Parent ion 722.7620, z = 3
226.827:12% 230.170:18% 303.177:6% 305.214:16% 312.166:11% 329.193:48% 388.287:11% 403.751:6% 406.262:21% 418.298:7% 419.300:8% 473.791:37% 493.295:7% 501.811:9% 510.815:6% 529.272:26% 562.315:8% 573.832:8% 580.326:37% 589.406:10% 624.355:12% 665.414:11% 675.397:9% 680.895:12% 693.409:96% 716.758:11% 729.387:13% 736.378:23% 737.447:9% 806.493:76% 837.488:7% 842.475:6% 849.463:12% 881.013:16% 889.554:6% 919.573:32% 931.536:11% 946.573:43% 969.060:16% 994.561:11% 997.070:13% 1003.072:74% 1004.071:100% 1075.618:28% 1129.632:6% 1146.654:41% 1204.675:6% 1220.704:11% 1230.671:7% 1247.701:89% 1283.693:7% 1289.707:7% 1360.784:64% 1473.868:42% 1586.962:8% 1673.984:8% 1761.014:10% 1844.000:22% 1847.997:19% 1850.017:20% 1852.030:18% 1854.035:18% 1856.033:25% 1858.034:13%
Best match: (+304.21)-TSSIIITAEGQK(+304.21)PGR
P(correct): 65%
Next best: (+304.21)-TSSILITAEGQK(+304.21)PGR (35%)
Observed mass: 2165.264 Da
Peak identities under the best match:
mz,ion
305.214,whole tag
312.166,y3-NH3
329.193,y3
406.262,b1
473.791,y6 2+
493.295,b2
562.315,b3-H2O
573.832,y8 2+
580.326,b3
624.355,y9 2+
665.414,a4
675.397,b4-H2O
680.895,y10 2+
693.409,b4
716.758,p-H2O 3+
806.493,b5
837.488,y13 2+
881.013,y14 2+
889.554,y5
919.573,b6
946.573,y6
1075.618,y7
1129.632,y8-NH3
1146.654,y8
1220.704,b9
1230.671,y9-NH3
1247.701,y9
1360.784,y10
1473.868,y11
1586.962,y12
1673.984,y13
1761.014,y14

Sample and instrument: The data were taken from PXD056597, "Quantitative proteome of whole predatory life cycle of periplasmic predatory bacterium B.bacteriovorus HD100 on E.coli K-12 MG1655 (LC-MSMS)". In terms of species, the sample is from Bdellovibrio bacteriovorus HD100. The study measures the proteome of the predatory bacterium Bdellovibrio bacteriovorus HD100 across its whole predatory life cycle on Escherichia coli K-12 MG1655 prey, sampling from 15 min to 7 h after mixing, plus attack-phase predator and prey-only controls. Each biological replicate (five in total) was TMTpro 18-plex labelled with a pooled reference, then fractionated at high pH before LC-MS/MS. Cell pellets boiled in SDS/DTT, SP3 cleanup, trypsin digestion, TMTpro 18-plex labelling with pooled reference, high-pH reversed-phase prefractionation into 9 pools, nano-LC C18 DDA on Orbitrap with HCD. Proteolysis: trypsin. Acquired on Orbitrap Fusion Lumos.